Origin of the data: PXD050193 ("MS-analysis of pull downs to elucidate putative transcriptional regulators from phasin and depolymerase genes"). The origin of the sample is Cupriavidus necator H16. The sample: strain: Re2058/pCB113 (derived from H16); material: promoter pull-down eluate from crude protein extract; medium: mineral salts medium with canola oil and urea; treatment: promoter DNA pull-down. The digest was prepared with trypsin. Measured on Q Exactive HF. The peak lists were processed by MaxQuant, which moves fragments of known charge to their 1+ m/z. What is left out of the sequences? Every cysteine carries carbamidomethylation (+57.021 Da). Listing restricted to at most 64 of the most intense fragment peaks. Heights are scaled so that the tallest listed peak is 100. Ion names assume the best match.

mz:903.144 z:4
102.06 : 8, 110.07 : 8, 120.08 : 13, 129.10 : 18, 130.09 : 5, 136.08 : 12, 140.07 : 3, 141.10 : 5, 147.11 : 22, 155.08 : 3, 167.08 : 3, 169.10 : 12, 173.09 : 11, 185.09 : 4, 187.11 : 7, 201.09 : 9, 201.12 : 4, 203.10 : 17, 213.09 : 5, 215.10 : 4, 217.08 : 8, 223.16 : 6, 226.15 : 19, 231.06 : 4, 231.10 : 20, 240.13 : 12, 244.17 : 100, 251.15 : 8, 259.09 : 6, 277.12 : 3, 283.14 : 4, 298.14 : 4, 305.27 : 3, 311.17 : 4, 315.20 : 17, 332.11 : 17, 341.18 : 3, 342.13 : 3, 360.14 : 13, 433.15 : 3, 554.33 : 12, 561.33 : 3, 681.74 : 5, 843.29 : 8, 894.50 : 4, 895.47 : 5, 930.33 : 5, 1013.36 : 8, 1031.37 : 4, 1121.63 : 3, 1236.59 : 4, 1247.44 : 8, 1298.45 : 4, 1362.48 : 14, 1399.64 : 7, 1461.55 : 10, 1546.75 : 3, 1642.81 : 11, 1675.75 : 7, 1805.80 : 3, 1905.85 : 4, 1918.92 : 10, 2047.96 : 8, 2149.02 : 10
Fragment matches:
ion	m/z
y1 +K	147.11
y2 +P	244.17
y3 +A	315.20
y6 +PAA	554.33
y10	894.50
y12 +AR	1121.63
y12++	561.33
y16	1642.81
y18 +EF	1918.92
y19 +E	2047.96
y20 +T	2149.02
b2 +AE	201.09
b7	843.29
b8 +S	930.33
b9 +T	1031.37
b11 +TD	1247.44
b12 +D	1362.48
b12++	681.74
b13 +V	1461.55
y1-H2O	129.10
y1-NH3	130.09
y2-H2O	226.15
b9-H2O	1013.36
a2	173.09
int(PA-CO)	141.10
int(PA)	169.10
int(TT-H2O)	185.09
int(DV-CO)	187.11
int(VT)	201.12
int(TT)	203.10
int(TE-H2O)	213.09
int(DV)	215.10
int(TD)	217.08
int(DD)	231.06
int(TE)	231.10
int(PAA)	240.13
int(EE)	259.09
int(EF)	277.12
int(PAAA)	311.17
int(TDD)	332.11
int(PAAT)	341.18
int(TEE-H2O)	342.13
int(TEE)	360.14
int(TTDD)	433.15
imm(E)	102.06
imm(H)	110.07
imm(F)	120.08
imm(Y)	136.08
Match: AEM(+15.99)QHDDSTTDDVTEEFYENDARPAATPAAAPK
Certainty: 99%
PTMs: oxidation on M3
Chemical formula: C150H225N41O61S
Calculated monoisotopic mass: 3608.5485 Da
Explained intensity: 88%
Backbone bonds with an ion: 16 of 32